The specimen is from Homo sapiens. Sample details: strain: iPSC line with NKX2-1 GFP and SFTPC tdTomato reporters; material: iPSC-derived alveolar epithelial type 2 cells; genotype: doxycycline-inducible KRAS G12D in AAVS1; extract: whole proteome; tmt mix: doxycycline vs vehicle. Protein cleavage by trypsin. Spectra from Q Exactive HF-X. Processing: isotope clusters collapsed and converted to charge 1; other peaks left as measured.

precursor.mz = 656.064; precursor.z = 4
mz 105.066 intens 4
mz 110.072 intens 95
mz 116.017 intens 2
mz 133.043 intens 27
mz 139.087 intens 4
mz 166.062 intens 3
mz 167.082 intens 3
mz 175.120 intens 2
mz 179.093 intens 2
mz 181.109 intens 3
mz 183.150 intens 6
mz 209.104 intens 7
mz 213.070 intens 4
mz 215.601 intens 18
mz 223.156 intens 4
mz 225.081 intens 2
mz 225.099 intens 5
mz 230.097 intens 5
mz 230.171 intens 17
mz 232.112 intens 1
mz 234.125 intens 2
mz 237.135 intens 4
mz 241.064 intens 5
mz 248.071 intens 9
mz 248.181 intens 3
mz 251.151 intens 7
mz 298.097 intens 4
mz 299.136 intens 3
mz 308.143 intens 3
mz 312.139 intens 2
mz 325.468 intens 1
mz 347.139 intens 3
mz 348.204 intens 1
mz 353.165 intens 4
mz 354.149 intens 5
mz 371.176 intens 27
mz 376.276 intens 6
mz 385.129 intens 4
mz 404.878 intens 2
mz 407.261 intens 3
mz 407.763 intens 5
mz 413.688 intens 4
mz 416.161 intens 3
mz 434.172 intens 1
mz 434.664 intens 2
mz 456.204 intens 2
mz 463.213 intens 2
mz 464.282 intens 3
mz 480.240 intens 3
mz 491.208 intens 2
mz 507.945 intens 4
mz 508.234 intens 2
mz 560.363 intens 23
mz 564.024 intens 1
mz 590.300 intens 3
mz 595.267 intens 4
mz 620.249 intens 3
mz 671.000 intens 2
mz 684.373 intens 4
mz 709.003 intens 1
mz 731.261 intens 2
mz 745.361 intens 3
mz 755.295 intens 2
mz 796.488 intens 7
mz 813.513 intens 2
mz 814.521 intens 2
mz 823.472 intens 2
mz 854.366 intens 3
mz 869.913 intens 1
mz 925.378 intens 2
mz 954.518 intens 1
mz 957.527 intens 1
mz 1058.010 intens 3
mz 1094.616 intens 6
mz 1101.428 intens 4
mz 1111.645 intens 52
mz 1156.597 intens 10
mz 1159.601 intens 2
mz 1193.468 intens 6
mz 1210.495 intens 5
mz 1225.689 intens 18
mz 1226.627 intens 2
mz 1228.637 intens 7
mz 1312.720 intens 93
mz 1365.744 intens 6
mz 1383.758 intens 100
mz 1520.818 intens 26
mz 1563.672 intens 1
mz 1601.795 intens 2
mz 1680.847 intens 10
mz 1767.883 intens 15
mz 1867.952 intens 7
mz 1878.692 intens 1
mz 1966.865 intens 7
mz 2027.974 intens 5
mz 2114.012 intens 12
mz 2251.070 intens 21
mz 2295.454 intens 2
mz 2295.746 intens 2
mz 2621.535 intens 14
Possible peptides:
#1 C[+57.0215]PLHSC[+57.0215]VSC[+57.0215]HASNPSNPRPSK[+229.1629] (firm, 99%)
Mods: carbamidomethylation on C1, carbamidomethylation on C6, carbamidomethylation on C9 and a TMT 6/10/11-plex tag on K21; Chemical formula: C104[13C]4H174N35[15N]O34S3; Cleavages seen: 15 of 20; Source protein: Histone-lysine N-methyltransferase NSD2 (NSD2, O96028); Protein's organism: Homo sapiens
Peak annotations:
m/z 110.072: immonium H
m/z 133.043: a1
m/z 181.109: internal-HA-CO
m/z 209.104: internal-HA
m/z 223.156: internal-LH-CO
m/z 225.099: internal-HS
m/z 230.097: a2
m/z 230.171: tag ion
m/z 248.071: internal-SC[+57.0215]
m/z 251.151: internal-LH
m/z 298.097: internal-C[+57.0215]H
m/z 299.136: internal-SNP
m/z 347.139: internal-SC[+57.0215]V
m/z 348.204: internal-PLH
m/z 353.165: b3-H2O
m/z 371.176: b3
m/z 376.276: y1
m/z 385.129: internal-HSC[+57.0215]
m/z 407.261: y5^2
m/z 434.172: internal-SC[+57.0215]VS
m/z 464.282: y6^2
m/z 480.240: a4
m/z 508.234: b4
m/z 560.363: y3
m/z 595.267: b5
m/z 755.295: b6
m/z 796.488: y5-NH3
m/z 813.513: y5
m/z 854.366: b7
m/z 1094.616: y8-NH3
m/z 1101.428: b9
m/z 1111.645: y8
m/z 1225.689: y9
m/z 1312.720: y10
m/z 1365.744: y11-H2O
m/z 1383.758: y11
m/z 1520.818: y12
m/z 1680.847: y13
m/z 1767.883: y14
m/z 2114.012: y17
m/z 2251.070: y18